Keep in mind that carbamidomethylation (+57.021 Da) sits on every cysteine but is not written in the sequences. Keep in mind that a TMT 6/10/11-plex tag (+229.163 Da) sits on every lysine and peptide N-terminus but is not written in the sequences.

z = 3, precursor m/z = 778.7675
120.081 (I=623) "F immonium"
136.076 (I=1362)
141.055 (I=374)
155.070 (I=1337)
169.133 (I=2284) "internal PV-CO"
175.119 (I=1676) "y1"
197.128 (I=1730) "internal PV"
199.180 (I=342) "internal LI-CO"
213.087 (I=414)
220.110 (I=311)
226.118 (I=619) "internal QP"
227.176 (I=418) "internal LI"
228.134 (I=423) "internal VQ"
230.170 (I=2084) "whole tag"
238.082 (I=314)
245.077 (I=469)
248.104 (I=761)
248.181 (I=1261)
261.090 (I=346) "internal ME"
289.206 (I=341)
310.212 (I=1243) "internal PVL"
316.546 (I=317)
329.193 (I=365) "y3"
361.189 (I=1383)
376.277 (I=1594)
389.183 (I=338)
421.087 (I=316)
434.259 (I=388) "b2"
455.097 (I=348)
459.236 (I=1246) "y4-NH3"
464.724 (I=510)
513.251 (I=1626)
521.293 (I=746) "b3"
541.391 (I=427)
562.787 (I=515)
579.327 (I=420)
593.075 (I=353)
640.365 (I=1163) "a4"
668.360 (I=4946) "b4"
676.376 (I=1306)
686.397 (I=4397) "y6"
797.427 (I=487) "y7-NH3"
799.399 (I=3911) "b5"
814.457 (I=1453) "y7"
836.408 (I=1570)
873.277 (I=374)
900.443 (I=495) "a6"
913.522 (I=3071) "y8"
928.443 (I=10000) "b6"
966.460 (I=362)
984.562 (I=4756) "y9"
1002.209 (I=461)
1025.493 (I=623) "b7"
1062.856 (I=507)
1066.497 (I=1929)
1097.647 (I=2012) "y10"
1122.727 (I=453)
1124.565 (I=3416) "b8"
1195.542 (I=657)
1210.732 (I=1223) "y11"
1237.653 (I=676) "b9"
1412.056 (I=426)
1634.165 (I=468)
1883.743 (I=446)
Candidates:
1. GFSFMEPVLIAVQPLFGPR, very strong, 99%
PTMs: only the fixed ones | Calculated mass: 2333.2809 Da | Backbone bonds with an ion: 14 of 18 | Protein's organism: Homo sapiens | Measured neutral mass: 2333.281 Da | Order not shown by the fragments: G1-F2, P14-F16, G17-P18

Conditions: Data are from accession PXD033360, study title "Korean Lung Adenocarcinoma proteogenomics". The sample was prepared from Homo sapiens. The sample: material: lung tissue; clinical group: never-smoker lung adenocarcinoma without EGFR or ALK alteration; extract: tryptic peptides, high-pH reversed-phase fraction, global proteome; fraction: 11. Enzyme used for proteolysis: trypsin. Note that the data were acquired on Q Exactive with HCD fragmentation.